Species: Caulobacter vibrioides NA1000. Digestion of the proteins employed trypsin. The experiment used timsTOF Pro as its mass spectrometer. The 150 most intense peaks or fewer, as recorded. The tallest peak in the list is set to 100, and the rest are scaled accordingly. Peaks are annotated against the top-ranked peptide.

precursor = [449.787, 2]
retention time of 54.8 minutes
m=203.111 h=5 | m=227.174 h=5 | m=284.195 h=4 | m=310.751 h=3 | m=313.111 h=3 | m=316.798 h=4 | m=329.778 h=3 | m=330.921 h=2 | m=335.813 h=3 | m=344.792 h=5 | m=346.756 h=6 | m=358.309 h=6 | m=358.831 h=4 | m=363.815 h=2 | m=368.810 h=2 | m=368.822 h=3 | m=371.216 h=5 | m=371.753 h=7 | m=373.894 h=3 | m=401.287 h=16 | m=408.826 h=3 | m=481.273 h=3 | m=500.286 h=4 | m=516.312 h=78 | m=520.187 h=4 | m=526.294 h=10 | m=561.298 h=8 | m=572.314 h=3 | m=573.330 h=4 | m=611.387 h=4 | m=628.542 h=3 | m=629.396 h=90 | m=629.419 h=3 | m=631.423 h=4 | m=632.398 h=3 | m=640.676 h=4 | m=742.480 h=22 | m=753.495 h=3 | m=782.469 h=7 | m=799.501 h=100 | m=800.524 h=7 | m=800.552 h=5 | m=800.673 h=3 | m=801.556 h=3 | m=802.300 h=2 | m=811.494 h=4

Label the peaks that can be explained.
401.287: y3 +LLR
516.312: y4 +D
629.396: y5 +L
742.480: y6 +I
799.501: y7 +G
611.387: y5-H2O
782.469: y7-NH3
227.174: internal-IL
284.195: internal-GIL

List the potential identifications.
VGILDLLR
P(correct): 0.99
Close rivals: none

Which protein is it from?
DctA-YdbH superfamily protein (CCNA_03665, A0A0H3CCS4), residues 1020 to 1027.

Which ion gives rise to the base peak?
The signal at m/z 799.501 is annotated y7: the last 7 residues (GILDLLR), charge 1+.